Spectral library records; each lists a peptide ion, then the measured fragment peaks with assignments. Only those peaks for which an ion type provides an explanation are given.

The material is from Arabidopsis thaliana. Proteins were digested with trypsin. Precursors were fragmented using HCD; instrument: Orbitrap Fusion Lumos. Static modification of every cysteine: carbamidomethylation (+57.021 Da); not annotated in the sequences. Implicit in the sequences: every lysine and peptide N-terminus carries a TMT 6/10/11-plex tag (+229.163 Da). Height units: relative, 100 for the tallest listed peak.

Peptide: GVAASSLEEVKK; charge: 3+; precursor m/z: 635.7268
'230.170' '100.0' intact tag
'287.191' '7.4' b1
'358.266' '8.9' a2
'376.276' '59.2' y1
'386.260' '15.7' b2
'416.805' '19.6' y3^2
'457.297' '14.7' b3
'481.327' '36.9' y4^2
'528.333' '8.0' b4
'615.370' '5.9' b5
'629.724' '18.4' precursor-18^3
'630.056' '39.6' precursor-17^3
'684.392' '5.7' b6-18
'689.423' '20.9' y8^2
'702.400' '24.5' b6
'724.944' '16.0' y9^2
'733.535' '16.1' y2
'760.462' '23.4' y10^2
'765.453' '16.9' b11^2
'787.489' '16.8' a7
'815.482' '12.1' b7
'832.607' '11.2' y3
'944.527' '18.6' b8
'1073.570' '21.8' b9
'1090.690' '14.4' y5
Match probability: 99%

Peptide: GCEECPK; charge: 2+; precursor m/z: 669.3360
'133.043' '4.0' imm. C(cam)
'230.170' '100.0' intact tag
'259.197' '4.0' a1
'287.192' '16.6' b1
'376.276' '26.7' y1
'419.228' '10.6' a2
'447.223' '10.9' b2
'473.329' '80.1' y2
'548.271' '17.4' a3
'576.265' '30.2' b3
'616.332' '2.9' y3-17
'633.359' '33.8' y3
'660.324' '7.6' precursor-18^2
'677.312' '16.3' a4
'705.308' '42.5' b4
'744.392' '3.2' y4-18
'762.402' '12.6' y4
'837.343' '39.1' a5
'865.338' '60.0' b5
'891.445' '7.2' y5
'962.399' '3.6' b6
'1051.475' '9.2' y6
Match probability: 99%

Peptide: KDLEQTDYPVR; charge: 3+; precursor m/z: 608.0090
'136.076' '5.5' imm. Y
'175.119' '5.4' y1
'230.171' '96.4' intact tag
'351.732' '97.8' b2^2
'408.274' '14.8' b3^2
'587.428' '4.8' b1
'602.002' '21.9' precursor-18^3
'602.335' '100.0' precursor-17^3
'702.458' '18.3' b2
'815.539' '5.4' b3
'990.458' '4.6' y8-17
'1007.482' '9.1' y8
'1103.529' '5.2' y9-17
'1120.565' '14.8' y9
'1235.586' '9.6' y10
Match probability: 90%

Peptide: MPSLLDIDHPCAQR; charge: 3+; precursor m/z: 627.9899
'110.071' '35.5' imm. H
'175.119' '10.6' y1
'225.098' '3.3' internal DH-28
'229.118' '7.7' internal LD
'230.170' '20.8' intact tag
'253.093' '3.9' internal DH
'298.176' '3.1' internal PSL
'316.153' '15.1' y5^2
'333.216' '6.7' a1
'361.211' '16.0' b1
'366.179' '2.9' internal IDH
'374.214' '3.6' y3
'384.682' '11.9' y6^2
'498.735' '5.1' y8^2
'526.291' '3.0' internal PSLLD
'527.284' '5.0' b3-18
'534.247' '6.2' y4
'545.296' '18.8' b3
'556.253' '3.1' y9^2
'614.274' '5.9' y5-17
'626.335' '5.1' b9^2
'630.385' '4.5' a4
'631.299' '100.0' y5
'658.380' '33.4' b4
'761.382' '4.3' y13^2
'761.883' '5.8' y13^2 iso1
'768.357' '31.2' y6
'771.464' '6.5' b5
'883.385' '18.7' y7
'886.491' '42.9' b6
'996.471' '5.7' y8
'999.574' '4.7' b7
'1111.499' '10.5' y9
'1114.602' '40.6' b8
'1251.663' '3.1' b9
Match probability: 99%

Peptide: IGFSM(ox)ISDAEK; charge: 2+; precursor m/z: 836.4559
'120.081' '1.3' imm. F
'230.170' '28.6' intact tag
'315.260' '9.0' a1
'343.255' '15.4' b1
'376.277' '9.8' y1
'400.277' '3.3' b2
'505.320' '2.1' y2
'519.350' '3.9' a3
'547.345' '4.0' b3
'576.357' '12.0' y3
'606.381' '1.2' a4
'634.377' '3.3' b4
'691.384' '2.6' y4
'717.414' '2.1' b5-64
'778.416' '4.6' y5
'781.409' '1.1' b5
'804.457' '100.0' precursor-64^2
'827.444' '5.9' precursor-18^2
'830.498' '2.3' b6-64
'891.498' '2.0' y6
'974.536' '2.0' y7-64
'1032.557' '7.6' b8-64
'1061.567' '4.6' y8-64
'1096.553' '1.7' b8
'1208.634' '1.2' y9-64
'1232.637' '3.6' b10-64
'1265.657' '8.7' y10-64
'1329.656' '2.0' y10
Match probability: 99%